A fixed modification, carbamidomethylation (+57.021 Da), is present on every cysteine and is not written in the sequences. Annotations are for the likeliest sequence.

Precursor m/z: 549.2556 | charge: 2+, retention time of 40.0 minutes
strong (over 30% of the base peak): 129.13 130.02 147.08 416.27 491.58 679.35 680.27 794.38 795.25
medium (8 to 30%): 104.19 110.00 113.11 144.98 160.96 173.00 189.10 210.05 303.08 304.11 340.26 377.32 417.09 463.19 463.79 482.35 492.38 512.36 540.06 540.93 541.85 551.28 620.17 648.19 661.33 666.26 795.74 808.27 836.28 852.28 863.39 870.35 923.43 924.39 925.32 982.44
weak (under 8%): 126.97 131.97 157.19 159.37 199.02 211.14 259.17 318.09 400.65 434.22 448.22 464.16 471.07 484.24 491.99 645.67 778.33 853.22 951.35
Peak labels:
- y1-H2O, 129.13
- a2, 144.98
- y1, 147.08
- b2, 173.00
- y3, 303.08
- b3, 304.11
- y6(2+), 340.26
- y8(2+), 463.19
- y9(2+), 491.58
- y6-H2O, 661.33
- y6, 679.35
- b7-NH3, 778.33
- y7, 794.38
- b8, 852.28
- b8 iso1, 853.22
- b9, 951.35
- y9, 982.44
Peptide: N(deam)GMDGYRGVK, 98%
Molecular formula: C45H72N14O16S
Theoretical neutral mass: 1096.4971 Da
Share of listed intensity explained: 41%
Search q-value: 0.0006
Protein match: Lysozyme C-1 (Lyz1, P17897)
Observed mass: 1096.497 Da
Residues whose order the peaks leave open: G5-R7

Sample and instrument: Source species: Mus musculus. The protease used was trypsin. Fragment tolerance: 0.5 m/z.